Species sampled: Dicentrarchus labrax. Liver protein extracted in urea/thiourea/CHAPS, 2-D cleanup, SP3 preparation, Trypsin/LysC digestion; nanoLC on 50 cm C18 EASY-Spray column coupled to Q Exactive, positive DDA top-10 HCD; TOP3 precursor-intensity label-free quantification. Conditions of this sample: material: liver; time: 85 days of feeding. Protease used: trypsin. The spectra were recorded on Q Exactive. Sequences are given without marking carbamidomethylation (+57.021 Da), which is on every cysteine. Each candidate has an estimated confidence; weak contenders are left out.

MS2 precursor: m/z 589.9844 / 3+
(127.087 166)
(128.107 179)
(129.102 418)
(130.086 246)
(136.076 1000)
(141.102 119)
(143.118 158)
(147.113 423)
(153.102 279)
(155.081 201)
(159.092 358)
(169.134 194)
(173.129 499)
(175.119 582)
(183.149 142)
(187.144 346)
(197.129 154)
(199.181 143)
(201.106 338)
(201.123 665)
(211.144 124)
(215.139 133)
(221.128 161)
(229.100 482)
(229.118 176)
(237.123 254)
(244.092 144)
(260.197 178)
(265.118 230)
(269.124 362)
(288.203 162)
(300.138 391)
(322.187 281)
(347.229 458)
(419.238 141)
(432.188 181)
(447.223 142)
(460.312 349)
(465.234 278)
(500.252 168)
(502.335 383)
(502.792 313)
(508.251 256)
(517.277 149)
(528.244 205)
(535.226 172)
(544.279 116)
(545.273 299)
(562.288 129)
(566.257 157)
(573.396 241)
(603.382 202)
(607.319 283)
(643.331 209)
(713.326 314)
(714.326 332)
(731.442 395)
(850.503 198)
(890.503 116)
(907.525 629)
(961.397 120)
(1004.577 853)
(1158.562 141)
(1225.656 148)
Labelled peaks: 136.076 is Imm-Y | 1004.577 is y9 | 201.123 is b2 | 907.525 is y8 | 173.129 is a2 | 347.229 is y3 | 147.113 is y1 | 129.102 is y1-H2O | 300.138 is int. PMA | 269.124 is int. PGN | 460.312 is y4 | 502.792 is y9++ | 545.273 is int. PGNYL | 465.234 is b4 | 130.086 is y1-NH3 | 573.396 is y5 | 850.503 is y7 | 432.188 is int. PGNY | 260.197 is y2 | 447.223 is b4-H2O | 562.288 is b5 | 544.279 is b5-H2O | 890.503 is y8-NH3
Best match: VTYTPMAPGNYLISIK - 99%
Chemical formula: C82H130N18O23S | Monoisotopic mass: 1766.9277 Da | Intensity explained: 48% | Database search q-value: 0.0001 | Measured neutral mass: 1766.931 Da